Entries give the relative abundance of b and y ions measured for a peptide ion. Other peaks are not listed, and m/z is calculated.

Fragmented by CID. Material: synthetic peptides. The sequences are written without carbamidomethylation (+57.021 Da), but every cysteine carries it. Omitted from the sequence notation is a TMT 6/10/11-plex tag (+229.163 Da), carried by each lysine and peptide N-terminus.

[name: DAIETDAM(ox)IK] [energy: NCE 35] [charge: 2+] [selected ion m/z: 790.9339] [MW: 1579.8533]
mz  I  ion
345.197  53  b1
376.276  79  y1
416.234  26  b2
529.318  53  b3
658.361  79  b4
707.432  105  y4
759.409  999  b5
874.436  210  b6
923.507  53  y6
945.473  26  b7
1052.550  53  y7
1205.592  26  b9

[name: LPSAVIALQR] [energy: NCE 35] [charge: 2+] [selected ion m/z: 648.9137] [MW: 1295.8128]
mz  I  ion
343.254  310  b1
416.262  10  y3
487.299  20  y4
598.376  30  b4
600.383  30  y5
697.445  100  b5
699.451  20  y6
770.488  20  y7
810.529  60  b6
857.520  20  y8
881.566  80  b7
954.573  999  y9
994.650  40  b8
1122.708  40  b9

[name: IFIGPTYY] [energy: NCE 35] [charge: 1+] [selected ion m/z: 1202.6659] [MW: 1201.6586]
mz  I  ion
343.254  140  b1
345.145  20  y2
446.192  20  y3
490.323  769  b2
543.245  80  y4
600.266  110  y5
603.407  999  b3
660.428  589  b4
713.350  20  y6
757.481  20  b5
858.529  210  b6
860.419  110  y7
1021.592  250  b7

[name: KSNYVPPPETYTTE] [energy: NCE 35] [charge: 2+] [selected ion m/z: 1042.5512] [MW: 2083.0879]
mz  I  ion
587.428  50  b1
622.874  10  b7²⁺
671.400  10  b8²⁺
674.460  20  b2
735.922  40  b9²⁺
743.309  10  y6
786.445  120  b10²⁺
788.503  80  b3
840.362  160  y7
867.977  70  b11²⁺
918.501  80  b12²⁺
937.415  250  y8
951.566  689  b4
969.025  80  b13²⁺
1050.635  999  b5
1133.536  20  y10
1147.688  70  b6
1244.740  10  b7
1470.836  20  b9
1571.883  10  b10

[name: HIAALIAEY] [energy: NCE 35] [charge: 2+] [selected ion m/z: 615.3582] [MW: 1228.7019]
mz  I  ion
311.124  30  y2
311.697  40  b4²⁺
367.229  10  b1
368.239  200  b5²⁺
382.161  60  y3
424.781  370  b6²⁺
460.300  480  b7²⁺
480.313  20  b2
495.245  40  y4
524.821  999  b8²⁺
551.350  30  b3
622.387  50  b4
735.471  210  b5
848.556  300  b6
919.593  180  b7
1048.635  20  b8

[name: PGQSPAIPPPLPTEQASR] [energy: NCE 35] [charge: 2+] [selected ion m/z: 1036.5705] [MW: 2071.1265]
mz  I  ion
384.244  10  b2
461.247  20  y4
512.303  60  b3
599.335  100  b4
767.425  260  b6
788.390  60  y7
880.509  669  b7
977.562  40  b8
998.527  50  y9
1095.579  70  y10
1192.632  999  y11
1284.751  20  b11
1305.716  30  y12
1473.806  120  y14
1560.838  40  y15

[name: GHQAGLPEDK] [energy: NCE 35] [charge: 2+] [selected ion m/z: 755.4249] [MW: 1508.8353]
mz  I  ion
287.192  40  b1
376.276  589  y1
397.230  30  b6²⁺
424.251  110  b2
445.756  30  b7²⁺
479.774  50  y7²⁺
491.303  240  y2
543.803  30  y8²⁺
552.309  310  b3
612.333  60  y9²⁺
620.345  50  y3
623.346  270  b4
680.368  280  b5
717.398  999  y4
793.452  689  b6
830.482  110  y5
887.504  310  y6
890.505  30  b7
958.541  280  y7
1019.547  180  b8
1086.599  40  y8
1134.574  579  b9
1223.658  50  y9

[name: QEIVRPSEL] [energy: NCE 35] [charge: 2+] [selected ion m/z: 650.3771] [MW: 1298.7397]
mz  I  ion
348.177  20  y3
358.229  160  b1
428.266  240  b5²⁺
445.229  150  y4
471.766  20  y8²⁺
476.793  20  b6²⁺
487.271  360  b2
520.309  100  b7²⁺
584.830  999  b8²⁺
600.355  250  b3
601.330  170  y5
699.424  220  b4
700.399  240  y6
813.483  300  y7
855.525  100  b5
942.525  210  y8